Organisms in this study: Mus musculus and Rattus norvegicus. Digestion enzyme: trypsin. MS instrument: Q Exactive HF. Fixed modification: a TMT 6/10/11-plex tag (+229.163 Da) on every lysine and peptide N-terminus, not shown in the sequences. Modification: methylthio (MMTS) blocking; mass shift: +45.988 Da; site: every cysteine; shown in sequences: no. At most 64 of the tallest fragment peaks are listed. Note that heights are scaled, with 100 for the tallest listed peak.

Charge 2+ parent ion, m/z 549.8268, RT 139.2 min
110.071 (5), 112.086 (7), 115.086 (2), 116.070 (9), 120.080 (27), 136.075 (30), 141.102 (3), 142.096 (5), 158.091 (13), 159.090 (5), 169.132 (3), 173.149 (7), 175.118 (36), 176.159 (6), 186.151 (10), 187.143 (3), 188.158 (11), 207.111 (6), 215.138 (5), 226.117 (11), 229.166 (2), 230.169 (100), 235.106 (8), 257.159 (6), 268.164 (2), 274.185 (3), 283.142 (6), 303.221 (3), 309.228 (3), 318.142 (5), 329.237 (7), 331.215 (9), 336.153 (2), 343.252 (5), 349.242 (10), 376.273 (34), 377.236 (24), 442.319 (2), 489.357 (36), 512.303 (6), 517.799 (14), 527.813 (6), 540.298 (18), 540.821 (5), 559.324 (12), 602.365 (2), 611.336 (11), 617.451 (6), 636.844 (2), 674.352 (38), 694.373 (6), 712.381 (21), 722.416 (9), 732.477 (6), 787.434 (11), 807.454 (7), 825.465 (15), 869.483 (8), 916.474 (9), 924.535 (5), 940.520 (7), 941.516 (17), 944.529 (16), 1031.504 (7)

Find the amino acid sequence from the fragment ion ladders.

The uncharged mass of the precursor at m/z 549.8268 (2+) is 1097.639 Da.

y ladder as read from the C-terminus, with water plus a proton (19.018) as the base:
y1 175.118: +156.100 = R
y2 274.185: +99.067 = V
y? 722.416: +448.231 = an open gap
From the last y ion to the intact peptide (MH+): 376.23 = F with the terminal +229.16

b ions: N-terminus first, starting mass one proton (1.007):
b1 377.236: +376.229 = F with the terminal +229.16
b2 540.298: +163.062 = Y
b3 611.336: +71.038 = A
b4 712.381: +101.045 = T
b5 825.465: +113.084 = L/I
b6 924.535: +99.070 = V
Delta mass, final b ion to full peptide (MH+ minus water): 156.10 = R

The matched peptide reads FYATLVR and has a calculated mass of 1097.644 Da. Note that the steps do not separate L from I.

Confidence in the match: 95%
Other possibilities: FYATIVR, 5%
Annotation, taking the likeliest candidate:
ion	m/z
imm R-NH3	112.086
imm F	120.080
imm Y	136.075
y1-NH3	158.091
y1	175.118
tag ion	230.169
y2-NH3	257.159
y2	274.185
int(YAT-H2O)	318.142
int(YAT)	336.153
a1	349.242
b1	377.236
a2	512.303
b2	540.298
parent-H2O²⁺	540.821
b3	611.336
b4-H2O	694.373
b4	712.381
y6	722.416
b5-H2O	807.454
b5	825.465
b6	924.535